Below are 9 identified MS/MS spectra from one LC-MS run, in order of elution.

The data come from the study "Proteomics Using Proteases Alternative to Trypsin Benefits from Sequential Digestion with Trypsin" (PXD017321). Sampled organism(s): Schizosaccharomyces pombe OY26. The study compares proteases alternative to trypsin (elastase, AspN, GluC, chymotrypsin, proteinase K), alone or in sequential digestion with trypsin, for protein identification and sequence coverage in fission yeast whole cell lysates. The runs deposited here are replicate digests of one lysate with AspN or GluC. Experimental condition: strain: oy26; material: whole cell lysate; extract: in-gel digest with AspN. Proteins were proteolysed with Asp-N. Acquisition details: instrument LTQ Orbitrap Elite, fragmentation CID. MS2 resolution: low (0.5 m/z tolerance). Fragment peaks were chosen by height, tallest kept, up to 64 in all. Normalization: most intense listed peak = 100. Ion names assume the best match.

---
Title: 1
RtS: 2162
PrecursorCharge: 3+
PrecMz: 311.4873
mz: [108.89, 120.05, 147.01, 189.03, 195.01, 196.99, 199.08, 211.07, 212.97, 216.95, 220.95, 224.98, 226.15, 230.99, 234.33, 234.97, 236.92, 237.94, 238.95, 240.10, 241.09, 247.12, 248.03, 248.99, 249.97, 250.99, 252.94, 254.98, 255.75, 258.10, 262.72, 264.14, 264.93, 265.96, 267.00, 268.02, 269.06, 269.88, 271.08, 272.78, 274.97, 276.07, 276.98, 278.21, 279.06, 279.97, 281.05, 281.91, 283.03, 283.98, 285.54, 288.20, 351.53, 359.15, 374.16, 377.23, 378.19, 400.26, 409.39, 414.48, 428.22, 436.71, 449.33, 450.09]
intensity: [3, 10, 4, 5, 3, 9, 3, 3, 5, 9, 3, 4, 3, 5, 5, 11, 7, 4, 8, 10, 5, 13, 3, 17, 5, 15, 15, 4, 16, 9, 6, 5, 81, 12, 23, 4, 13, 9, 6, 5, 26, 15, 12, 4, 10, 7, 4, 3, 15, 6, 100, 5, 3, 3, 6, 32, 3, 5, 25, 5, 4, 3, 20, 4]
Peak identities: [(120.05, "F immonium"), (377.23, "y3"), (378.19, "y3 isotope"), (409.39, "y7^2 or b4")]
Peptide: DGHVFTEK [0.90]
Share of listed intensity explained: 10%
Cleavages seen: 1 of 7
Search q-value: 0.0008

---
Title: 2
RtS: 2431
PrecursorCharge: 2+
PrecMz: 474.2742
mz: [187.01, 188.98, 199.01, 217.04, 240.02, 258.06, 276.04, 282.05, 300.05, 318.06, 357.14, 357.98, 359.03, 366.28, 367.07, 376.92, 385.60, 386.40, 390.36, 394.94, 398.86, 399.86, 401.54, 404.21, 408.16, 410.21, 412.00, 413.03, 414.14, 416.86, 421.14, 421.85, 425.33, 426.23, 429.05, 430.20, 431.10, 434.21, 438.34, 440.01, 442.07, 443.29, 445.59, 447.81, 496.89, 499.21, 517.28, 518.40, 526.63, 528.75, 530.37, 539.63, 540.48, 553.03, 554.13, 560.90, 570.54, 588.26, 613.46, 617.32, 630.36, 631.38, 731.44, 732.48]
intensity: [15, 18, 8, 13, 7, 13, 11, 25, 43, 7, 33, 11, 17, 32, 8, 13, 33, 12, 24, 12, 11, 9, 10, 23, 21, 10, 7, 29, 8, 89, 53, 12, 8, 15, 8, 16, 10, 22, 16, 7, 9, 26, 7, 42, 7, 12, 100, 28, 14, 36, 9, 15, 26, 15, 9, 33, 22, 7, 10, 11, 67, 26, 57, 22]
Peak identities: [(188.98, "a2"), (199.01, "b2-H2O"), (217.04, "b2"), (258.06, "y2-H2O"), (276.04, "y2"), (300.05, "b3-H2O"), (318.06, "b3"), (366.28, "y6^2"), (404.21, "y3"), (416.86, "y7^2"), (517.28, "y4"), (518.40, "y4 isotope"), (630.36, "y5"), (631.38, "y5 isotope"), (731.44, "y6"), (732.48, "y6 isotope")]
Peptide: DTTILKEK [0.99]
Share of listed intensity explained: 41%
Cleavages seen: 6 of 7
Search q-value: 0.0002

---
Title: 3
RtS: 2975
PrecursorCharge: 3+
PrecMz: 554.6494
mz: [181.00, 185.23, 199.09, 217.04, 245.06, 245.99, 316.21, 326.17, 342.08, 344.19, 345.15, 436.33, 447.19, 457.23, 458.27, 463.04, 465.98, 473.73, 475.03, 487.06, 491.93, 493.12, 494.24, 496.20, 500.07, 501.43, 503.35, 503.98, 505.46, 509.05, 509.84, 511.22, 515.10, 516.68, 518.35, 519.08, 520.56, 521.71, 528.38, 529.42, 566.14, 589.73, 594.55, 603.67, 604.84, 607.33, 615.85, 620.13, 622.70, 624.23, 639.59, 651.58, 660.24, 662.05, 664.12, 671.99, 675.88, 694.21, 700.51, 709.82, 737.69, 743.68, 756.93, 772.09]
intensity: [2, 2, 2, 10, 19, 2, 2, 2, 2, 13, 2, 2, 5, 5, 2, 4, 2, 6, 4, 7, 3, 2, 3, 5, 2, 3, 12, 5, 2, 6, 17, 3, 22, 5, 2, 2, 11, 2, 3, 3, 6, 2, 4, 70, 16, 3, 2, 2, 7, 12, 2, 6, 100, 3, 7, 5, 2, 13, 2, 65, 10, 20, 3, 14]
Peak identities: [(217.04, "a2"), (245.06, "b2"), (344.19, "b3"), (457.23, "b4"), (458.27, "b4 isotope"), (475.03, "y9^2"), (503.35, "y10^2"), (603.67, "y12^2"), (660.24, "y13^2"), (694.21, "b13^2"), (709.82, "y14^2")]
Peptide: DEVLLSGFGRKGKAKG [0.90]
Share of listed intensity explained: 54%
Cleavages seen: 6 of 15
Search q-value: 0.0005

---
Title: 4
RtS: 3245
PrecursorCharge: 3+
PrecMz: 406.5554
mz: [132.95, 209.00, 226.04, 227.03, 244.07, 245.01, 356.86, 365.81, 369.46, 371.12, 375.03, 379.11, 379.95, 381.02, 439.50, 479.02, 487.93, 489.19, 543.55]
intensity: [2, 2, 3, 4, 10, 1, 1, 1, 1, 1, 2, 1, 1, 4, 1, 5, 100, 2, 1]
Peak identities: [(226.04, "b2-H2O"), (227.03, "b2-NH3"), (244.07, "b2"), (487.93, "y9^2 or b4")]
Peptide: DQPFGSPKITK [0.90]
Share of listed intensity explained: 81%
Cleavages seen: 1 of 10
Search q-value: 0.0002

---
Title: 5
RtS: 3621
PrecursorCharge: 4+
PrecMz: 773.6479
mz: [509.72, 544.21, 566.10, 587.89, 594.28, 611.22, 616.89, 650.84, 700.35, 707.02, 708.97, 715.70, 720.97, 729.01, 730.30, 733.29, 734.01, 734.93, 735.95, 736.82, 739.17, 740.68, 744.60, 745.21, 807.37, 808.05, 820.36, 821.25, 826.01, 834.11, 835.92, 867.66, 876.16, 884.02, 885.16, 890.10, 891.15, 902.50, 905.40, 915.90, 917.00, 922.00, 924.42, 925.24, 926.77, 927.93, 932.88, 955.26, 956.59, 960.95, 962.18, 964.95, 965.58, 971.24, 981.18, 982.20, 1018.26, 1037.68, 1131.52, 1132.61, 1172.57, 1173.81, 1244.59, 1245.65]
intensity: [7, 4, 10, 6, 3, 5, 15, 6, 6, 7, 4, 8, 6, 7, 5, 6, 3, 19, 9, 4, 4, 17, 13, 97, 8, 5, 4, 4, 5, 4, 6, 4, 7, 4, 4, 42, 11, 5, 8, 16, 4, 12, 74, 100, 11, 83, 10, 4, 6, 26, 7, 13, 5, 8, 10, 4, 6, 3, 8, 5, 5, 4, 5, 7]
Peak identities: [(616.89, "y15^3"), (744.60, "b6"), (807.37, "y13^2"), (876.16, "y14^2"), (890.10, "y21^3"), (924.42, "y15^2"), (927.93, "b15-H2O^2 or y22^3"), (960.95, "y23^3"), (981.18, "y16^2"), (1037.68, "y17^2"), (1131.52, "b9"), (1132.61, "b9 isotope"), (1244.59, "b10")]
Peptide: DPVIYRC(cam)NLLPHHRTGTKYRAYPTY [0.99]
Share of listed intensity explained: 36%
Cleavages seen: 8 of 24
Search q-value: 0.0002

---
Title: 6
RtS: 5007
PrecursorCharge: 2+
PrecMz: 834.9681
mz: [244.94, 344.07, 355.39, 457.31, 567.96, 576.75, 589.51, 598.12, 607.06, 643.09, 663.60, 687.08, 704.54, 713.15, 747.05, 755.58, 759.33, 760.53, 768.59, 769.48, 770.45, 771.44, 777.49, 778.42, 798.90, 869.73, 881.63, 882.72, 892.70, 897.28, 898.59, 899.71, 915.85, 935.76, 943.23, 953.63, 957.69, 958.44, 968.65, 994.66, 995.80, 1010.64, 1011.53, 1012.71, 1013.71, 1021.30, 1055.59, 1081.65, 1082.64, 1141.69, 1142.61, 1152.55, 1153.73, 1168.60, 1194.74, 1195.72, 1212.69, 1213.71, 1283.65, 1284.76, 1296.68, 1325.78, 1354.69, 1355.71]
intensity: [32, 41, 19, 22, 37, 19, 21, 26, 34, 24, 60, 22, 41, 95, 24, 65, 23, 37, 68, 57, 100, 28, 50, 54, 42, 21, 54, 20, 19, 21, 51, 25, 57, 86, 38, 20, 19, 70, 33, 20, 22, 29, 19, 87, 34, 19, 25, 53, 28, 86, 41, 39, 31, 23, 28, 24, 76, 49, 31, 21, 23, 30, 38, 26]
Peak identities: [(244.94, "b2"), (344.07, "b3"), (457.31, "b4"), (607.06, "y10^2"), (663.60, "y11^2"), (713.15, "y12^2 or b12^2"), (770.45, "y6"), (777.49, "y13^2"), (898.59, "y7"), (899.71, "y7 isotope"), (994.66, "y8-H2O"), (1012.71, "y8"), (1013.71, "y8 isotope"), (1055.59, "b9"), (1141.69, "y9"), (1142.61, "y9 isotope"), (1168.60, "b10"), (1194.74, "y10-H2O"), (1212.69, "y10"), (1213.71, "y10 isotope"), (1296.68, "b11"), (1325.78, "y11")]
Peptide: DEVLAENKRLQQLL [0.99]
Share of listed intensity explained: 42%
Cleavages seen: 11 of 13
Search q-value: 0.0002

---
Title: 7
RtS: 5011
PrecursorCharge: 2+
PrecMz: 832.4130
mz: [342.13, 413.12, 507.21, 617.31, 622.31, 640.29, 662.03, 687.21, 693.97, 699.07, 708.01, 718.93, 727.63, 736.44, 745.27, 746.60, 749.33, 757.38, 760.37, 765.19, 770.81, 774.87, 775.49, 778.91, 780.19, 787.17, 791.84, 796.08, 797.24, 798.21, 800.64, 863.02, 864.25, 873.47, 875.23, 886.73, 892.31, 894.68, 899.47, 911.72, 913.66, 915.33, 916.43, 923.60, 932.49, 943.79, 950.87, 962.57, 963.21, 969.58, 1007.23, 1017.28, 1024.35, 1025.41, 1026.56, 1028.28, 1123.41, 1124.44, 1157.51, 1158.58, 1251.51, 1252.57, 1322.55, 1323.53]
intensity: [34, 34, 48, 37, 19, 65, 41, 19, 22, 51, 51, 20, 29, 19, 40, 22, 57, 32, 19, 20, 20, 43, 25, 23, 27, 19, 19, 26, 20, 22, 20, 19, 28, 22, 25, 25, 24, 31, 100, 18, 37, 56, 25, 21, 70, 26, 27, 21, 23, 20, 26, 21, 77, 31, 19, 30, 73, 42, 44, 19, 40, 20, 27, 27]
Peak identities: [(342.13, "b3"), (413.12, "b4"), (507.21, "y5"), (622.31, "b6-H2O"), (640.29, "b6"), (662.03, "y12^2"), (708.01, "b12^2"), (736.44, "b13^2"), (749.33, "y7"), (774.87, "y14^2"), (864.25, "y8"), (915.33, "b8"), (916.43, "b8 isotope"), (1024.35, "y9"), (1025.41, "y9 isotope"), (1123.41, "y10"), (1124.44, "y10 isotope"), (1157.51, "b10"), (1158.58, "b10 isotope"), (1251.51, "y11"), (1252.57, "y11 isotope"), (1322.55, "y12"), (1323.53, "y12 isotope")]
Peptide: DLLAKVC(cam)DLEKEGSS [0.99]
Share of listed intensity explained: 45%
Cleavages seen: 10 of 14
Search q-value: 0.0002

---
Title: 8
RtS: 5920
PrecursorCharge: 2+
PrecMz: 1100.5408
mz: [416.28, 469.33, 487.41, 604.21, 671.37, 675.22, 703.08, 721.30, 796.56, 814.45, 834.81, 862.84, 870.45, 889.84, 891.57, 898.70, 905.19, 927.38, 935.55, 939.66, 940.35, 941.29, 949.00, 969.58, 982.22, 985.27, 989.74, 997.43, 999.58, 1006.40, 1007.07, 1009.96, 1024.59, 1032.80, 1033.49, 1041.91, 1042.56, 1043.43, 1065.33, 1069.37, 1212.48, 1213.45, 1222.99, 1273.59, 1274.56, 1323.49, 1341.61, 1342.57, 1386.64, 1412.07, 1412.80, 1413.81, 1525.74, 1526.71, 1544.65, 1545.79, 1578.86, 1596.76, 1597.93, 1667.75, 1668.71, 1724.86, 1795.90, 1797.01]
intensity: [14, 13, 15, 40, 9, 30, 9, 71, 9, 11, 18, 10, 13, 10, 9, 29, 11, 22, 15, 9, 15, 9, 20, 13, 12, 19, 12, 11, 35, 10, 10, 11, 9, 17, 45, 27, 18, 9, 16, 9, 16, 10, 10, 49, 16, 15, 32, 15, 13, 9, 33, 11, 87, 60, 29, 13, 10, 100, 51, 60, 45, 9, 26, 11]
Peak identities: [(604.21, "y7"), (671.37, "b12^2"), (675.22, "y8"), (814.45, "b8"), (862.84, "b17^2"), (927.38, "b9"), (949.00, "b19^2"), (999.58, "y20^2"), (1006.40, "b20^2"), (1041.91, "b21^2"), (1212.48, "b11"), (1213.45, "b11 isotope"), (1273.59, "y13"), (1274.56, "y13 isotope"), (1323.49, "b12-H2O"), (1341.61, "b12"), (1342.57, "b12 isotope"), (1386.64, "y14"), (1412.80, "b13"), (1413.81, "b13 isotope"), (1525.74, "b14"), (1526.71, "b14 isotope"), (1544.65, "y16"), (1545.79, "y16 isotope"), (1596.76, "b15"), (1597.93, "b15 isotope"), (1667.75, "b16"), (1668.71, "b16 isotope"), (1724.86, "b17"), (1795.90, "b18"), (1797.01, "b18 isotope")]
Peptide: DSPNEISAIREEALAAGATDAV [0.99]
Share of listed intensity explained: 64%
Cleavages seen: 15 of 21
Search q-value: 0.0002

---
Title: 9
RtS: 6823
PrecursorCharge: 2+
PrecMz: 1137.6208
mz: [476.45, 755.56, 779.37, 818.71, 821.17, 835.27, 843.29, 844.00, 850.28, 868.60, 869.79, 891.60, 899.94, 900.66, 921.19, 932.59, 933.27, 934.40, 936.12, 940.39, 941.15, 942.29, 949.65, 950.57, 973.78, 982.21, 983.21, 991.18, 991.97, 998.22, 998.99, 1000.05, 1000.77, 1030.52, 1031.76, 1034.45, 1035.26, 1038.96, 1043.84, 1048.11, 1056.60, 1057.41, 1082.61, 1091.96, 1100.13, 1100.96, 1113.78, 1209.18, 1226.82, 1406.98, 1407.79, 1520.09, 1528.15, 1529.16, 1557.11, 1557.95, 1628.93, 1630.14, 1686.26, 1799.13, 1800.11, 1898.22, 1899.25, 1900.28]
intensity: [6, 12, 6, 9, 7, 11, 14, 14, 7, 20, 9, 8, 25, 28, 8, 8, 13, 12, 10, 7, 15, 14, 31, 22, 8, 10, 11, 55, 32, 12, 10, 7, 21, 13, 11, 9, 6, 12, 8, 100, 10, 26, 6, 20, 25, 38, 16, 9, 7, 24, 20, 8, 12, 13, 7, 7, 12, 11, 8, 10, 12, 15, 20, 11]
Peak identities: [(476.45, "y5"), (755.56, "b7"), (868.60, "b8"), (869.79, "b8 isotope"), (949.65, "b17^2"), (991.18, "b18-H2O^2"), (1406.98, "y13"), (1407.79, "y13 isotope"), (1520.09, "y14"), (1528.15, "b13"), (1529.16, "b13 isotope"), (1628.93, "b14"), (1686.26, "b15"), (1799.13, "b16"), (1800.11, "b16 isotope"), (1898.22, "b17"), (1899.25, "b17 isotope")]
Peptide: DLIATQLLPNREYTGLVTISG [0.99]
Share of listed intensity explained: 29%
Cleavages seen: 7 of 20
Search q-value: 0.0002